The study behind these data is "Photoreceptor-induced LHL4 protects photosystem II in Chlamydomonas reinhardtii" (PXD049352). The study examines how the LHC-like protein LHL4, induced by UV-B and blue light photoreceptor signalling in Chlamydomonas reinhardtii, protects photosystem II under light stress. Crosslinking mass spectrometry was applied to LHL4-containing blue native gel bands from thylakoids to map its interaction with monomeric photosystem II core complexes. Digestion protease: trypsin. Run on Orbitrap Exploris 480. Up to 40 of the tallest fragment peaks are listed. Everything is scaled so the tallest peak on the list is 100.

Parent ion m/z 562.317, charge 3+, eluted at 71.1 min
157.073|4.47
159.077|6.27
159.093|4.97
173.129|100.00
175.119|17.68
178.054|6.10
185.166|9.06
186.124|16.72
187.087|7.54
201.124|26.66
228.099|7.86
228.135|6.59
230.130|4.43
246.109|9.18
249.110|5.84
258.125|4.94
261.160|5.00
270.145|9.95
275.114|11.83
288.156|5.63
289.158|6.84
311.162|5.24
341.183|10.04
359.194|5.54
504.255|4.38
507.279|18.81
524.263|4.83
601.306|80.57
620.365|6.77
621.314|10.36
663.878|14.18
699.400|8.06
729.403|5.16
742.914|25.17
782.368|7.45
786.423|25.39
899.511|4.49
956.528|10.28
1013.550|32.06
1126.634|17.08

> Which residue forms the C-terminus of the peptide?
Arginine, written R.

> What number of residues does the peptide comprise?
19 amino acid residues.

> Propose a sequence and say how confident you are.
SLSASILGGLGKPGSAGGR
Match probability: 99%

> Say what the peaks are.
int(SA) 159.077
a2 173.129
y1 175.119
int(GK) 186.124
b2 201.124
int(SAS-H2O) 228.099
int(LGG) 228.135
int(SAS) 246.109
b3-H2O 270.145
b3 288.156
y3 289.158
b4-H2O 341.183
b4 359.194
y6 504.255
y12^2 507.279
y7 601.306
y14^2 620.365
y15^2 663.878
y16^2 699.400
y17^2 742.914
b10 899.511
y12 1013.550
y13 1126.634

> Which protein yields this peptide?
Chalcone-flavonone isomerase family protein (CHLRE_01g007600v5, A0A2K3E5A4), residues 43 to 61.

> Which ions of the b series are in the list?
b2, b3, b4 and b10.

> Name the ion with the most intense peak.
The peak at m/z 173.129 comes from a2, that is, the first 2 residues (SL), charge 1+, minus CO.